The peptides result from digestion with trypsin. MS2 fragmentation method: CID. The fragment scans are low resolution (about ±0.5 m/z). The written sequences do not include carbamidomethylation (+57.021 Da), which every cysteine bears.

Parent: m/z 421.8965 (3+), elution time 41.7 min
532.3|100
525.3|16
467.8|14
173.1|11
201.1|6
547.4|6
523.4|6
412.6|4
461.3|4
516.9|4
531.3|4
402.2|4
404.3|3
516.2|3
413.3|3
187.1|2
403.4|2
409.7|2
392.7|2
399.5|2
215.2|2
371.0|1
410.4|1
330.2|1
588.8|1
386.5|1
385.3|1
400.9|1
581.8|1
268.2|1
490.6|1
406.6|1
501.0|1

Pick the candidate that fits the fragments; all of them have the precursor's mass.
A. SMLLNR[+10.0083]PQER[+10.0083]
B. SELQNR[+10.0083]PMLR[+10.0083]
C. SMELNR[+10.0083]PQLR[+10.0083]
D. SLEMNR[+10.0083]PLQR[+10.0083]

D = SLEMNR[+10.0083]PLQR[+10.0083].

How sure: 0.99
Identified fragments:
- y4, 523.4
- y6++, 402.2
- y8++, 532.3
- b2, 201.1
- b4, 461.3
- a2, 173.1